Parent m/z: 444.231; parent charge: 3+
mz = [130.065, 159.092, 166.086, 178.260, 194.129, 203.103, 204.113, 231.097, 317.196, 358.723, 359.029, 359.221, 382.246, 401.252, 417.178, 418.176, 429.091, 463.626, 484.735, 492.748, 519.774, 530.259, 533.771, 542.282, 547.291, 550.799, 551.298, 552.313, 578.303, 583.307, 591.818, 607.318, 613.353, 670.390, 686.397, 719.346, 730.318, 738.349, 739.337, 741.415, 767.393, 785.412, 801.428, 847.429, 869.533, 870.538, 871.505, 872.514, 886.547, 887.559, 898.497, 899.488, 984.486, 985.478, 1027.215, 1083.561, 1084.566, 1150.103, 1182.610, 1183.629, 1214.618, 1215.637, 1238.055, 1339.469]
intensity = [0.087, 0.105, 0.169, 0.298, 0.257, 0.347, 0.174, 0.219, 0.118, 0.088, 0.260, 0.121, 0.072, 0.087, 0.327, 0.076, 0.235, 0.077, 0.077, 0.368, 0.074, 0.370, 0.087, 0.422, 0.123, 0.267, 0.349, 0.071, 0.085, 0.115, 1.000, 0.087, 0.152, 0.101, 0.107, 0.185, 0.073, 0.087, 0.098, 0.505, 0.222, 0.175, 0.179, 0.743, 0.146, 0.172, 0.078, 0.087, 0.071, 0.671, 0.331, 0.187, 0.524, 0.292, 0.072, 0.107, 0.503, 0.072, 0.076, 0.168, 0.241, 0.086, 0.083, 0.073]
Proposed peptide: TEWLDGKHVVF (confidence 99%)
Mods: none
Matched intensity: 59%
Bonds covered: 10 of 10
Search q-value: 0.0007
Measured neutral mass: 1329.671 Da
Order taken from the database: none
Peak annotations:
166.086 y(1)
686.397 y(6)
801.428 y(7)
550.799 y(9)++
613.353 z(5)
670.390 z(6)
785.412 z(7)
898.497 z(8)
1084.566 z(9)
607.318 z(10)++
231.097 b(2)
417.178 b(3)
530.259 b(4)
533.771 b(9)++
583.307 b(10)++
547.291 c(4)
719.346 c(6)
847.429 c(7)
984.486 c(8)
492.748 c(8)++
1083.561 c(9)
542.282 c(9)++
1182.610 c(10)
591.818 c(10)++
1214.618 z(10)+H
203.103 a(2)
159.092 immonium W
551.298 y(9)++ iso1

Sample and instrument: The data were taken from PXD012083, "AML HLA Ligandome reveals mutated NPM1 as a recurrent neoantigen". Biological source: Homo sapiens. Recorded for this sample: clinical group: acute myeloid leukemia; extract: HLA-bound peptides (immunoprecipitation). Proteolytic digestion was not part of the sample preparation. For these spectra the fragmentation method was EThcD.